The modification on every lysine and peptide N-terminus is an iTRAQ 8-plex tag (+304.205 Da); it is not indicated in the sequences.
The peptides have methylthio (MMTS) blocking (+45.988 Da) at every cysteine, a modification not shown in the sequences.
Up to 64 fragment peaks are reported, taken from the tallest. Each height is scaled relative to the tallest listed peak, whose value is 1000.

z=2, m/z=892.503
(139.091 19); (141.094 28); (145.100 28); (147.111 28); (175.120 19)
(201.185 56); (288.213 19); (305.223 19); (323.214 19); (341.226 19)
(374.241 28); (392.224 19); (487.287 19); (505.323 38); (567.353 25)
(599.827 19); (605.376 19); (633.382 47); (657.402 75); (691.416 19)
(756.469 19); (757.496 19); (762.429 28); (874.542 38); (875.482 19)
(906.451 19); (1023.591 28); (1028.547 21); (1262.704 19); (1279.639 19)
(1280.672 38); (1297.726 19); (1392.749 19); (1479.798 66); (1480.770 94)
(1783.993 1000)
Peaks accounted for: y1+ = 175.120 | b2+ = 505.323 | b8++ = 599.827 | b3+ = 633.382 | y6+ = 657.402 | y7+ = 756.469 | b4+ = 762.429 | b6+ = 1028.547 | b9-NH3+ = 1280.672 | b9+ = 1297.726 | y12+ = 1392.749 | b11-NH3+ = 1479.798 | prec+ = 1783.993
Suggested sequence: SLQEEHVAVAQLR
Confidence: firm
Also possible: n/a
Modifications: only the fixed ones
Calculated monoisotopic mass: 1782.9895 Da
Share of listed intensity explained: 70%
Backbone bonds with an ion: 9 of 12
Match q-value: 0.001

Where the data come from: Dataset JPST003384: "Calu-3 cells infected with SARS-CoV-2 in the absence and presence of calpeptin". Sample from Homo sapiens. The sample: strain: Calu-3; material: cells. Proteolysis was carried out with trypsin. Note that the instrument was TripleTOF 5600.